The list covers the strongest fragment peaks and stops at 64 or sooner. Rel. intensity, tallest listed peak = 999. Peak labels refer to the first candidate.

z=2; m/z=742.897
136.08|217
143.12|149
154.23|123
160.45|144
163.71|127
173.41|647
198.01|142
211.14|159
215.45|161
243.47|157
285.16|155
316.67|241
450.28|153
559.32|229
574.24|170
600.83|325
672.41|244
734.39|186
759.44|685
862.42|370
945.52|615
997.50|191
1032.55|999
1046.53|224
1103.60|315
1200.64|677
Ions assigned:
y5 559.32
y6 672.41
y7 759.44
y8 945.52
y9 1032.55
y10 1103.60
y11 1200.64
y11 2+ 600.83
b3 285.16
b10 997.50
a2 143.12
precursor-NH3 2+ 734.39
First choice: IGNPASWSLALEAR (prob. 0.99)
Formula: C66H105N19O20
Intensity explained: 61%
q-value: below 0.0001
Taxon: Ferrimicrobium acidiphilum

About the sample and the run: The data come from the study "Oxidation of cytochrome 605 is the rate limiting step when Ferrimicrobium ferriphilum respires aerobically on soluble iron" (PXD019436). This sample is of Ferrimicrobium acidiphilum DSM 19497 origin. Recorded for this sample: strain: DSM 19497; material: cells. Proteins were proteolysed with trypsin. How were the spectra acquired? On Orbitrap Fusion, using HCD.